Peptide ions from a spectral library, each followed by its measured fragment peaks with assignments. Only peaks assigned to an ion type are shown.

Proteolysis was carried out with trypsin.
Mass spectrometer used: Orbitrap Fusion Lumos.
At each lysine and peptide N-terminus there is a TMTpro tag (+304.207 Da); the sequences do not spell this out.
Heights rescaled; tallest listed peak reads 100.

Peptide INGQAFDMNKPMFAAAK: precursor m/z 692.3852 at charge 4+
- 522.357 | 100 y2
- 451.320 | 96 y1
- 788.458 | 65 b5
- 717.422 | 63 b4
- 593.395 | 63 y3
- 864.474 | 54 b10++
- 418.299 | 52 b1
- 305.214 | 49 whole tag
- 120.081 | 40 imm F
- 664.433 | 40 y4
- 532.342 | 31 b2
- 1039.594 | 30 y7
- 850.475 | 26 y10-NH3++
- 793.415 | 24 int. DMNK
- 1050.554 | 23 b7
- 376.168 | 23 int. PMF
- 229.100 | 22 int. PM
- 811.497 | 21 y5
- 589.364 | 21 b3
- 547.354 | 18 int. NK
- 935.526 | 12 b6
- 678.395 | 12 int. MNK
- 201.105 | 12 int. PM-CO
- 447.206 | 11 int. PMFA
- 736.452 | 9 y8++
- 942.539 | 8 y6
- 334.140 | 8 int. AFD
- 771.436 | 7 b5-NH3
- 263.102 | 6 int. FD
Chance of being right: 0.99

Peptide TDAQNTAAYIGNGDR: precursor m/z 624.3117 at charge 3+
- 720.384 | 100 b4
- 865.415 | 99 y8
- 521.288 | 90 b2
- 518.231 | 85 y5
- 592.325 | 77 b3
- 794.378 | 74 y7
- 631.315 | 65 y6
- 936.452 | 57 y9
- 834.427 | 24 b5
- 175.119 | 23 y1
- 136.075 | 20 imm Y
- 198.087 | 14 int. NT-H2O
- 406.261 | 14 b1
- 1037.499 | 13 y10
- 692.389 | 12 a4
- 501.204 | 10 y5-NH3
- 1151.542 | 10 y11
- 1077.548 | 10 b8
- 216.098 | 9 int. NT
- 917.465 | 6 b6-H2O
- 1006.512 | 5 b7
- 614.289 | 5 y6-NH3
- 330.141 | 5 y3-NH3
- 347.167 | 5 y3
- 1134.521 | 4 y11-NH3
- 777.350 | 4 y7-NH3
- 1133.530 | 4 y11-H2O
- 207.113 | 4 int. AY-CO
- 935.475 | 4 b6
- 817.402 | 4 b5-NH3
- 306.145 | 4 int. AAY
- 848.387 | 4 y8-NH3
- 235.107 | 4 int. AY
- 158.092 | 4 y1-NH3
- 702.374 | 3 b4-H2O
- 847.403 | 3 y8-H2O
- 1060.523 | 3 b8-NH3
- 806.436 | 3 a5
- 918.456 | 3 b6-NH3
- 989.487 | 3 b7-NH3
- 988.505 | 2 b7-H2O
- 776.366 | 2 y7-H2O
- 919.429 | 1 y9-NH3
- 613.304 | 1 y6-H2O
- 1240.608 | 1 b9
- 1059.542 | 1 b8-H2O
- 978.516 | 1 a7
- 1019.491 | 1 y10-H2O
Chance of being right: 0.99

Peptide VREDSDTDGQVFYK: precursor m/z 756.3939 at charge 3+
- 704.336 | 100 b10++
- 614.383 | 73 y2
- 761.450 | 67 y3
- 451.320 | 63 y1
- 611.796 | 52 b8++
- 503.759 | 34 b6++
- 753.870 | 33 b11++
- 402.730 | 29 b4++
- 1222.584 | 18 b8
- 1407.664 | 18 b10
- 640.307 | 16 b9++
- 860.519 | 16 y4
- 827.403 | 15 b12++
- 1006.512 | 14 b6
- 1279.606 | 10 b9
- 1379.671 | 9 a10
- 120.081 | 9 imm F
- 1478.738 | 8 a11
- 804.453 | 8 b4
- 1506.733 | 8 b11
- 305.214 | 8 whole tag
- 404.282 | 6 b1
- 283.144 | 6 int. FY-CO
- 1626.822 | 5 a12 isotope
- 891.483 | 4 b5
- 554.283 | 4 b7++
- 1205.561 | 4 b8-NH3
- 989.488 | 4 b6-NH3
- 1654.812 | 4 b12 isotope
- 1261.674 | 3 y8
- 909.435 | 3 b13++ isotope
- 1390.647 | 3 b10-NH3
- 1653.802 | 3 b12
- 1625.809 | 3 a12
- 1107.557 | 3 b7
- 560.382 | 2 b2
- 908.933 | 2 b13++
- 285.156 | 2 int. GQV
- 971.549 | 2 y5-NH3
- 307.695 | 2 y2++
- 345.218 | 2 b3++
- 301.113 | 2 int. DGQ
- 311.139 | 2 int. FY
- 543.358 | 2 b2-NH3
- 1463.743 | 1 y10
- 376.288 | 1 a1
Chance of being right: 0.90